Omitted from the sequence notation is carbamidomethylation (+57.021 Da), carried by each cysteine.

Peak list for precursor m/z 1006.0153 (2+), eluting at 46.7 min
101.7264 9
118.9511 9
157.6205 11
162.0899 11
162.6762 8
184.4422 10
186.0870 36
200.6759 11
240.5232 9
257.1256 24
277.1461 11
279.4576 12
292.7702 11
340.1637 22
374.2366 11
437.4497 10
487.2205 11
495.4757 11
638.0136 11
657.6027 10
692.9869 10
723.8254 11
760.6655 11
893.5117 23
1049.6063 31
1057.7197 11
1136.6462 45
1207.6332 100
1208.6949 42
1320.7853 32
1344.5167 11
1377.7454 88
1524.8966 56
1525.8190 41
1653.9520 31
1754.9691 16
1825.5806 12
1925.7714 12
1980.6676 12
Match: ANATEFGLASGVFTRDINK
Confidence in the match: good
Other possibilities: nothing close
Chemical formula: C88H139N25O29
Matched intensity: 34%
Backbone bonds with an ion: 6 of 18
From protein: Cytosolic 10-formyltetrahydrofolate dehydrogenase (ALDH1L1, O75891)
Taxon: Homo sapiens
Measured neutral mass: 2010.016 Da
Peak labels: 374.2366 is y3, 1207.6332 is y11, 1377.7454 is y13, 186.0870 is b2, 257.1256 is b3, 487.2205 is b5, 340.1637 is b4-H2O

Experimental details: Sample: Homo sapiens. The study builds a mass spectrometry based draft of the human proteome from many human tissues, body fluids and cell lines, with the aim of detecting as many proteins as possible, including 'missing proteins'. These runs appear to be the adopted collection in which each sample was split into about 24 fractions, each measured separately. Digestion was done with trypsin. Fragmentation method: HCD.